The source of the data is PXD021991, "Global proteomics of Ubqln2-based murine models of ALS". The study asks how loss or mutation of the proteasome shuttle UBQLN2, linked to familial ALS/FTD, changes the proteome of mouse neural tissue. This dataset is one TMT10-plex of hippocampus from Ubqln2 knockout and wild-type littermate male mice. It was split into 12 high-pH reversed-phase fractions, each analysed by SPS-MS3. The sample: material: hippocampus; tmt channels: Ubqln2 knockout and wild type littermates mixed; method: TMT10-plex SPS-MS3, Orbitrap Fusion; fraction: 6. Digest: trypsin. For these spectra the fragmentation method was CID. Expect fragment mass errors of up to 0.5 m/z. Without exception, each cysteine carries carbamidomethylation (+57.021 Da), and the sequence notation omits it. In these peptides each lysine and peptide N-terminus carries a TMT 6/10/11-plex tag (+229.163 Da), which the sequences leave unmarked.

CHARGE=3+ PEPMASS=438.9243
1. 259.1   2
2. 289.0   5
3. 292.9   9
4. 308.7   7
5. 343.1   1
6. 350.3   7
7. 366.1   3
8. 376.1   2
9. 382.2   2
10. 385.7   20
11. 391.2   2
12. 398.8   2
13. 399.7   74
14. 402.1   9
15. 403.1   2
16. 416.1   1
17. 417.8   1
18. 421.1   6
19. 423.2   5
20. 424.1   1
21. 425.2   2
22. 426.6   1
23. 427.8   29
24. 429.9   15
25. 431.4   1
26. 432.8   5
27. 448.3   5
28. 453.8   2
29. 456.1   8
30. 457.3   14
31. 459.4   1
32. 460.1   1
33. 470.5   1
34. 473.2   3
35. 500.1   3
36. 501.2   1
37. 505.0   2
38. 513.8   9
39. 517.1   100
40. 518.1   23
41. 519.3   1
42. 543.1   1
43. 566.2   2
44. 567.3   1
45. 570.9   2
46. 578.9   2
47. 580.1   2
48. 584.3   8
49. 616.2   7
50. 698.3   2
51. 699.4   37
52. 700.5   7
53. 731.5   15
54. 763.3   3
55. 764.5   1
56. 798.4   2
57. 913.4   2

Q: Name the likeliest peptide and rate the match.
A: LLQDVDINR
Match confidence: near certain, 99%

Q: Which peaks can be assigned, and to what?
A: 289.0 -> y2 | 292.9 -> b3++ | 308.7 -> y5++ | 350.3 -> b4++ | 366.1 -> y6++ | 399.7 -> b5++ | 402.1 -> y3 | 403.1 -> y3 M+1 | 421.1 -> y7-H2O++ | 429.9 -> y7++ | 448.3 -> b6-H2O++ | 456.1 -> b2 | 457.3 -> b6++ | 500.1 -> y4-NH3 | 501.2 -> y4-NH3 M+1 | 513.8 -> b7++ | 517.1 -> y4 | 518.1 -> y4 M+1 | 566.2 -> b3-H2O | 567.3 -> b3-H2O M+1 | 584.3 -> b3 | 616.2 -> y5 | 699.4 -> b4 | 700.5 -> b4 M+1 | 731.5 -> y6

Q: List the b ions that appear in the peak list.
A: b2, b3, b4, b5, b6 and b7.

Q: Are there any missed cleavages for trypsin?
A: Zero missed sites.